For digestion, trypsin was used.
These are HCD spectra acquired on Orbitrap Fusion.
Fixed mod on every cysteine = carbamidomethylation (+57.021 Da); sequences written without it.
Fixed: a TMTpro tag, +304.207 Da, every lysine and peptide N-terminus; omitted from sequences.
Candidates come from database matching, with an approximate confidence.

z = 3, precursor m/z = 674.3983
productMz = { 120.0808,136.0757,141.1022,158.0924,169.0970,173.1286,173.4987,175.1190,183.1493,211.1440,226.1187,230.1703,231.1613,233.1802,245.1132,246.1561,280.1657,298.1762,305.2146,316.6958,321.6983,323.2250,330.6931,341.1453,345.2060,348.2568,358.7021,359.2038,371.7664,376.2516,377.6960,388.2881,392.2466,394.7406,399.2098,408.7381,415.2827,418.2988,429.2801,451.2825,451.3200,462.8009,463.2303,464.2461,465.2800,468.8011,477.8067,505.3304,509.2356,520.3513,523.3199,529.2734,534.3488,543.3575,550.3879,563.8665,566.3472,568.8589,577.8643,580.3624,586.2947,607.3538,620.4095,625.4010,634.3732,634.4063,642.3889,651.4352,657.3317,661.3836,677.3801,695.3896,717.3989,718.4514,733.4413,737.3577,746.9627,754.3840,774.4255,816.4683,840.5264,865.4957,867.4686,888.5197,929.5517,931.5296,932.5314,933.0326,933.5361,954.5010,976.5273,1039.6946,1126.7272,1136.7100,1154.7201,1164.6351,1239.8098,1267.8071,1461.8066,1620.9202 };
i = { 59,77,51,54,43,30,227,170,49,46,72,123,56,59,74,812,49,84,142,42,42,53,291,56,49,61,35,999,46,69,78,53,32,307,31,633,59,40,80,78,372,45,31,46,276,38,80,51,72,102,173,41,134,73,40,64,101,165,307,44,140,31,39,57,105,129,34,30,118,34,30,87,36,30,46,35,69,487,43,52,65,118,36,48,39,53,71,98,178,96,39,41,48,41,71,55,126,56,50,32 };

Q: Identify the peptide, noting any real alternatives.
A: RVPLSPLSLPAGPADAR
Assignment confidence: 99%

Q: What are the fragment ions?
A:
y(1)-NH3	158.09
y(1)	175.12
PAG internal	226.12
b(1)²⁺	231.16
y(2)	246.16
PLS-H2O internal	280.17
PLS internal	298.18
tag ion	305.21
GPAD internal	341.15
y(8)²⁺	377.70
b(5)²⁺	429.28
b(6)-H2O²⁺	468.80
b(6)²⁺	477.81
PAGPAD internal	509.24
y(5)	529.27
b(7)²⁺	534.35
b(2)-NH3	543.36
b(8)-H2O²⁺	568.86
b(8)²⁺	577.86
y(6)	586.29
b(9)-H2O²⁺	625.40
b(9)²⁺	634.41
y(7)	657.33
b(11)²⁺	718.45
y(8)-NH3	737.36
b(12)²⁺	746.96
y(8)	754.38
b(5)-NH3	840.53
y(9)	867.47
b(15)²⁺	888.52
y(10)	954.50
a(8)	1126.73
b(8)-H2O	1136.71
b(8)	1154.72
y(12)	1164.64
a(9)	1239.81
b(9)	1267.81
y(15)	1461.81

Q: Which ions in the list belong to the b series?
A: b1, b5, b6, b7, b8, b9, b11, b12 and b15.

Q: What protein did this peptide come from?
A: CREB-regulated transcription coactivator 2 (Crtc2, Q3LRZ1), residues 429 to 445.